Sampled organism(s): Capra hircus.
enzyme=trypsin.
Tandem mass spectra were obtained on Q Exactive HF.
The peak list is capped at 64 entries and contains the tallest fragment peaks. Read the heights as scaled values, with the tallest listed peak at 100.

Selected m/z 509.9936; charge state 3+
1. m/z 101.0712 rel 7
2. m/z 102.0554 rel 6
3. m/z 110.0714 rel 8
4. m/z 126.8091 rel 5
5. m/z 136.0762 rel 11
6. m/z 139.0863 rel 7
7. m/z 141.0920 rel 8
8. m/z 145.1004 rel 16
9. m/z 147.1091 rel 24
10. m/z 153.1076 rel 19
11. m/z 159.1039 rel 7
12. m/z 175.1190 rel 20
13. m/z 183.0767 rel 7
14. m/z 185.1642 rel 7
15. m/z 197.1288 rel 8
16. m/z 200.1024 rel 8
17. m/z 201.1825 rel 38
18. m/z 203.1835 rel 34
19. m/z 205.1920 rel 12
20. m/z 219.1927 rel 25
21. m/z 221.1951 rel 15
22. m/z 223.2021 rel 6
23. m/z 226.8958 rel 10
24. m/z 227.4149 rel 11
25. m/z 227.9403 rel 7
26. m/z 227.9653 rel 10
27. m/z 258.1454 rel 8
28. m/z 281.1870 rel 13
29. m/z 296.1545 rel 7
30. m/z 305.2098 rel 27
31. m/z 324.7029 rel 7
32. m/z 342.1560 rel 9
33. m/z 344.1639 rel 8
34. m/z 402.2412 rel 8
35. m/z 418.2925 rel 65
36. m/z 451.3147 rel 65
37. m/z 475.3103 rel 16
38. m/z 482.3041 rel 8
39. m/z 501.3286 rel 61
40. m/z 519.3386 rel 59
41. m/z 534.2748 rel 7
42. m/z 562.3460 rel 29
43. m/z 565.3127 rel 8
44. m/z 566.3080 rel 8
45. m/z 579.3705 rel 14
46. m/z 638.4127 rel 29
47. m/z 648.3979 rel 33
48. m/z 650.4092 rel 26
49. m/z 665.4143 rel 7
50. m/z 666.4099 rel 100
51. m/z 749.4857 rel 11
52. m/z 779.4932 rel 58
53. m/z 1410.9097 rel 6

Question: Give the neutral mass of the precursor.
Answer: The neutral mass is 1526.959 Da, from (m/z − 1.00728) × 3.

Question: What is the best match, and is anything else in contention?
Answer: [iTRAQ8plex]-LTFLVAQK[iTRAQ8plex]
Reliability: very high, 99%
Other possibilities: n/a

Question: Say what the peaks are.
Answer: 451.3147 is y1, 579.3705 is y2, 650.4092 is y3, 749.4857 is y4, 418.2925 is b1, 519.3386 is b2, 666.4099 is b3, 779.4932 is b4, 562.3460 is y2-NH3, 501.3286 is b2-H2O, 648.3979 is b3-H2O, 638.4127 is a3, 200.1024 is int(AQ), 101.0712 is Imm-Q, 305.2098 is tag ion

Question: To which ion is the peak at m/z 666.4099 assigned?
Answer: m/z 666.4099 is assigned as b3, that is, the first 3 residues (LTF), charge 1+.